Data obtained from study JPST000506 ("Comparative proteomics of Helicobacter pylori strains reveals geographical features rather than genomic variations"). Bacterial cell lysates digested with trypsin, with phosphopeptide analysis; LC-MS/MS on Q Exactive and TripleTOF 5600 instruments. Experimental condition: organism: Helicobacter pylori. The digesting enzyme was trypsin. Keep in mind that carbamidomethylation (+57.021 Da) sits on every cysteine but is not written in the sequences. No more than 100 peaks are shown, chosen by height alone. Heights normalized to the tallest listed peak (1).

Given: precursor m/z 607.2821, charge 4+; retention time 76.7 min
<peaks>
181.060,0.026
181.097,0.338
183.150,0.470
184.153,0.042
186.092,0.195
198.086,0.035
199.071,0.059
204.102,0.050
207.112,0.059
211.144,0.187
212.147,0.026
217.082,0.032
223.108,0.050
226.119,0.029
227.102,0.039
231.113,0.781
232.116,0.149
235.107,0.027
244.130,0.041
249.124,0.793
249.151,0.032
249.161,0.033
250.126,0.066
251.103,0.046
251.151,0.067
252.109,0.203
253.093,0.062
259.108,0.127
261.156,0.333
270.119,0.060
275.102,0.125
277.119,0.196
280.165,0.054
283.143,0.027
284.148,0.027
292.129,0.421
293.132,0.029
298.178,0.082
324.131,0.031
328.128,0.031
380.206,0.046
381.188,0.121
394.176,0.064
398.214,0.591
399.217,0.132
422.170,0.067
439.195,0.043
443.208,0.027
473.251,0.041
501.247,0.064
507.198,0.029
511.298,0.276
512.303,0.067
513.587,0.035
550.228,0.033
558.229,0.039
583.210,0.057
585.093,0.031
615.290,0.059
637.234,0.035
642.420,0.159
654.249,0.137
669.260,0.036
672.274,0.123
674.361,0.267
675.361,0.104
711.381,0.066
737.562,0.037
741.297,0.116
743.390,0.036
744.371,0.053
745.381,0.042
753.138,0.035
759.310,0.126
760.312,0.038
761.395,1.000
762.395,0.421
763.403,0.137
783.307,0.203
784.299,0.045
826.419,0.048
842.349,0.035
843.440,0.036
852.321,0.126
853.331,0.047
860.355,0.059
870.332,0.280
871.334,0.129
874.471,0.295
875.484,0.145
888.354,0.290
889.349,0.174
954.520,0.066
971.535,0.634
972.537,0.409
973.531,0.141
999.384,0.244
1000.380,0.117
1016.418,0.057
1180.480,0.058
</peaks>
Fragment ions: internal PL-CO (183.150); internal PL-CO iso1 (184.153); internal SE-H2O (199.071); internal SF-CO (207.112); internal PL (211.144); internal PL iso1 (212.147); internal SE (217.082); internal SY-CO (223.108); internal EP (227.102); internal SF (235.107); y2-NH3 (244.130); a2 (249.124); a2 iso1 (250.126); internal SY (251.103); internal IH (251.151); internal HN (252.109); internal HD (253.093); b2-H2O (259.108); y2 (261.156); b2 (277.119); internal PLS-H2O (280.165); internal YQ (292.129); internal YQ iso1 (293.132); internal PLS (298.178); internal AHD (324.131); y3-H2O (380.206); y3-NH3 (381.188); y3 (398.214); y3 iso1 (399.217); b3-H2O (422.170); internal FYQ (439.195); internal SYIH (501.247); y4 (511.298); y4 iso1 (512.303); b4-H2O (550.228); y5 (674.361); y5 iso1 (675.361); internal PLSYIH (711.381); y6-H2O (743.390); y6-NH3 (744.371); y6 (761.395); y6 iso1 (762.395); y6 iso2 (763.403); y7 (874.471); y8 (971.535); y8 iso1 (972.537); y8 iso2 (973.531)
Candidate peptides:
- EFYQSFAHDNSEPLSYIHNK | 0.90
Modified residues: none | Calculated monoisotopic mass: 2425.0975 Da | Backbone bonds with an ion: 8 of 19 | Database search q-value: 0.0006 | Protein's organism: Helicobacter pylori | Stretches of unproven order: E1-F2, Y3-E12, N19-K20